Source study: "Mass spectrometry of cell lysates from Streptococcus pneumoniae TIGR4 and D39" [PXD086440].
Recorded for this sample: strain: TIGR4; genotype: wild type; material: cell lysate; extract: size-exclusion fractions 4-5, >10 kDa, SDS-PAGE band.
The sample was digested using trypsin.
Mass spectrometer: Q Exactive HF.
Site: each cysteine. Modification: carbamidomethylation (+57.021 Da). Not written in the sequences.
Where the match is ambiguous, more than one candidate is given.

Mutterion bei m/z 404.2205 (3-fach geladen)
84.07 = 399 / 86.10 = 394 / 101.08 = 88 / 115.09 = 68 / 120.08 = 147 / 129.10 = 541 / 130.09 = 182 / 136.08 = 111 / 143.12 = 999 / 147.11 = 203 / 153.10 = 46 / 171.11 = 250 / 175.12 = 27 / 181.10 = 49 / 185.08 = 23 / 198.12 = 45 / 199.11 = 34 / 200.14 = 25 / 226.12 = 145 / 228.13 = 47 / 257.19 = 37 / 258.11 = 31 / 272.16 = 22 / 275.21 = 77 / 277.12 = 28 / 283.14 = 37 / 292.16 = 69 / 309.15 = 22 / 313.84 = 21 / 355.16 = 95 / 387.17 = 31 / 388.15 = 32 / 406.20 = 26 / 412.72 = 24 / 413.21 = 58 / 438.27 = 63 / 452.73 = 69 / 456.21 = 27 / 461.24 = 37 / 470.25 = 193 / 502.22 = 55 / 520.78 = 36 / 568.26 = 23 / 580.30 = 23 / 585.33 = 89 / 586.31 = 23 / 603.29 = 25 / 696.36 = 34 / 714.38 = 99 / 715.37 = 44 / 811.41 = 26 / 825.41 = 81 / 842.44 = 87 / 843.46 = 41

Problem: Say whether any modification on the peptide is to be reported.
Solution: The answer is no.

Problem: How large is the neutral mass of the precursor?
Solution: With 1.00728 as the proton mass, (m/z − 1.00728) × 3 = 1209.640 Da.

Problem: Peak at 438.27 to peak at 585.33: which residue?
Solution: The interval measures 147.06 and matches phenylalanine (F), residue mass 147.07.

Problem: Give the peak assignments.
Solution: y1 = 147.11 | y2 = 275.21 | y3 = 438.27 | y4 = 585.33 | y5 = 714.38 | y6 = 842.44 | y7++ = 470.25 | y8++ = 520.78 | b2 = 171.11 | b3 = 272.16 | y1-H2O = 129.10 | y6-NH3 = 825.41 | y6-H2O++ = 412.72 | y6-NH3++ = 413.21 | y7-H2O++ = 461.24 | b2-H2O = 153.10 | a2 = 143.12 | int(TP-H2O) = 181.10 | int(PQ-CO) = 198.12 | int(TP) = 199.11 | int(PQ) = 226.12 | int(YK) = 292.16 | int(PQE) = 355.16 | imm L/I = 86.10 | imm F = 120.08 | imm Y = 136.08

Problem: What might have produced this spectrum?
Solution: GITPQEFYKK, 99%